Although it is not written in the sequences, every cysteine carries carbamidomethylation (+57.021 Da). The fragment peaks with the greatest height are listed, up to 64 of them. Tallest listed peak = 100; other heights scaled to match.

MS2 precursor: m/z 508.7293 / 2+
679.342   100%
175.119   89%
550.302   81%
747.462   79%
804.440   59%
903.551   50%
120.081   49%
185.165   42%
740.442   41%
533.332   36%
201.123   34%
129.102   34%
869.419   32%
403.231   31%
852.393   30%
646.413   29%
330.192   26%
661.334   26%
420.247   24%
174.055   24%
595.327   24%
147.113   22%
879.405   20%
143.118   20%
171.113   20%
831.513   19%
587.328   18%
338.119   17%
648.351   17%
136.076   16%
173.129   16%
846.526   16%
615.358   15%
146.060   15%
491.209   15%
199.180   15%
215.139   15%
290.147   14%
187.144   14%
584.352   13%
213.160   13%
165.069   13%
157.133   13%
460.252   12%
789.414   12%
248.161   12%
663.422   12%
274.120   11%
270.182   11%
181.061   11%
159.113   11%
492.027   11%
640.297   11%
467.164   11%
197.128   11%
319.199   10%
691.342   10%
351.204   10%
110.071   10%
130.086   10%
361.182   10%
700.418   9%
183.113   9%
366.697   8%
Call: M(ox)W(kyn)EFLDR
P(correct): 0.90
Mods: oxidation on M1 and oxidation to kynurenine on W2
Chemical formula: C45H65N11O14S
Bond coverage: 6 of 6
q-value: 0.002
Source protein: Large ribosomal subunit protein uL5 (rplE, P9WH83)
Protein positions: 103-109
Precursor neutral mass: 1015.444 Da
Residues whose order the peaks leave open: none
Fragment matches:
679.342   100% y5+
175.119   89% y1+
550.302   81% y4+
747.462   79% unassigned
804.440   59% unassigned
903.551   50% unassigned
120.081   49% imm. F
185.165   42% unassigned
740.442   41% unassigned
533.332   36% unassigned
201.123   34% unassigned
129.102   34% unassigned
869.419   32% y6+
403.231   31% y3+
852.393   30% y6-NH3+
646.413   29% unassigned
330.192   26% unassigned
661.334   26% y5-H2O+
420.247   24% unassigned
174.055   24% unassigned
595.327   24% unassigned
147.113   22% unassigned
879.405   20% unassigned
143.118   20% unassigned
171.113   20% unassigned
831.513   19% unassigned
587.328   18% unassigned
338.119   17% b2+
648.351   17% unassigned
136.076   16% unassigned
173.129   16% unassigned
846.526   16% unassigned
615.358   15% unassigned
146.060   15% unassigned
491.209   15% unassigned
199.180   15% unassigned
215.139   15% unassigned
290.147   14% y2+
187.144   14% unassigned
584.352   13% unassigned
213.160   13% unassigned
165.069   13% unassigned
157.133   13% unassigned
460.252   12% unassigned
789.414   12% unassigned
248.161   12% unassigned
663.422   12% unassigned
274.120   11% b2-CH4SO+
270.182   11% unassigned
181.061   11% unassigned
159.113   11% unassigned
492.027   11% unassigned
640.297   11% unassigned
467.164   11% b3+
197.128   11% unassigned
319.199   10% unassigned
691.342   10% unassigned
351.204   10% unassigned
110.071   10% unassigned
130.086   10% unassigned
361.182   10% unassigned
700.418   9% unassigned
183.113   9% unassigned
366.697   8% unassigned

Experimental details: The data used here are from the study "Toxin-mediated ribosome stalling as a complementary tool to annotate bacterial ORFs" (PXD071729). Sample organism: Mycobacterium tuberculosis H37Rv. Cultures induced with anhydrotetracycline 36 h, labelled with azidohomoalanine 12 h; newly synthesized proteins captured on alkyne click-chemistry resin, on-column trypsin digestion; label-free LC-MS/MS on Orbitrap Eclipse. Proteins were proteolysed with trypsin. Spectra were acquired on Orbitrap Eclipse.